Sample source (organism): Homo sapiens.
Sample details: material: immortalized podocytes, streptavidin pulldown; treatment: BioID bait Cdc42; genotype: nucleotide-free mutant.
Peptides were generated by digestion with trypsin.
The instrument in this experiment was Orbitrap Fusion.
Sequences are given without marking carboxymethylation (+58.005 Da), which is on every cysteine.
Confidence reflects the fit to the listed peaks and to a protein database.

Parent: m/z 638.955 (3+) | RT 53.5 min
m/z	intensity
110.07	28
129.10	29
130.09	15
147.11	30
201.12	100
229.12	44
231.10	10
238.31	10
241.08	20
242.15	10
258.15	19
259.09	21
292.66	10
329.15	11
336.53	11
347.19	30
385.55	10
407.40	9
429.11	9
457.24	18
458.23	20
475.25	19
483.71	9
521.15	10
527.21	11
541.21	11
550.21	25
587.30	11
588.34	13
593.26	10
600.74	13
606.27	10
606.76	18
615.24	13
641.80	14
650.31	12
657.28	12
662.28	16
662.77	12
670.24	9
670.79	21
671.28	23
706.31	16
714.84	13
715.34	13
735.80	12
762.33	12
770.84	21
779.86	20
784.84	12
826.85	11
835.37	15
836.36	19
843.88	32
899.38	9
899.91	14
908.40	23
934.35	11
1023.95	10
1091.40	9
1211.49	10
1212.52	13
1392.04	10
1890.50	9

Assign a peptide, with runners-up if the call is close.
1. VEEEEERCQHLQAEK [confident]

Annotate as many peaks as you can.
- a2, 201.12
- b2, 229.12
- y13++, 843.88
- y1, 147.11
- y3, 347.19
- y1-H2O, 129.10
- Imm-H, 110.07
- y14++, 908.40
- y12-NH3++, 770.84
- internal-EE, 259.09
- y4-NH3, 458.23
- internal-EE-H2O, 241.08
- y2-H2O, 258.15
- y4, 475.25
- y4-H2O, 457.24
- y13-NH3++, 835.37
- y1-NH3, 130.09
- y10-NH3++, 641.80
- y5, 588.34
- y11++ M+1, 715.34
- y11++, 714.84
- b12++, 784.84
- internal-LQ, 242.15
- internal-EE-CO, 231.10

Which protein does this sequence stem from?
Myosin-9 (MYH9, P35579), residues 924 to 938.

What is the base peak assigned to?
That peak, m/z 201.12, is a2: the first 2 residues (VE), charge 1+, minus CO.